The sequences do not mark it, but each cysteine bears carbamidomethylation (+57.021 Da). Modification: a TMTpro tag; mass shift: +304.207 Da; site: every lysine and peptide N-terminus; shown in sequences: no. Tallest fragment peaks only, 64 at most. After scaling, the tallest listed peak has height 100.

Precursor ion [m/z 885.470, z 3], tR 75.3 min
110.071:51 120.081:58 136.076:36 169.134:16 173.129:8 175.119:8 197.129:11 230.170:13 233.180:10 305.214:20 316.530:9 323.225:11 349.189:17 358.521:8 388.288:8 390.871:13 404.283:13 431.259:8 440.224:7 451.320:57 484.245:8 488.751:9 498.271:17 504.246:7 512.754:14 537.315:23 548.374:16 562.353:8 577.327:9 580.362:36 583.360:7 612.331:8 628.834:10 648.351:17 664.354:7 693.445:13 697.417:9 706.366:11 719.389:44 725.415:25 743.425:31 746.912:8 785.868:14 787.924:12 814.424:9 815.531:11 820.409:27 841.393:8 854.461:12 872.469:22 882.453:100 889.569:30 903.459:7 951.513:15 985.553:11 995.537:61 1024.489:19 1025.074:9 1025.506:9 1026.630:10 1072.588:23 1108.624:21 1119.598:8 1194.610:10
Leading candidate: VEDAYILTCNVSLEYEK
Match probability: 99%
Mods: only the fixed ones; Bond coverage: 12 of 16; From protein: T-complex protein 1 subunit zeta (CCT6A, P40227); Residues the ladder does not order: E2-D3, T8-V11
Peak identities: y1 (451.320), y2 (580.362), y3 (743.425), y4 (872.469), y5 (985.553), y6 (1072.588), b1 (404.283), b3 (648.351), b4 (719.389), b5 (882.453), b6 (995.537), b7 (1108.624), y2-H2O (562.353), y3-H2O (725.415), y4-H2O (854.461), y7-H2O++ (577.327), imm. Y (136.076), tag ion (305.214)

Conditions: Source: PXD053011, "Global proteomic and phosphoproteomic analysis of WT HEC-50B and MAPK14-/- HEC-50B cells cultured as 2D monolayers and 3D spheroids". Species of origin: Homo sapiens. Sample conditions: strain: HEC-50B; material: cells; time: 12 days culture; extract: phosphopeptides (Fe-NTA enrichment); mixed conditions: wild type and MAPK14 knockout, 2D monolayer and 3D spheroid; fraction: 1. The digesting enzyme was trypsin. Peptides were fragmented with HCD and the spectra were recorded on Orbitrap Exploris 480.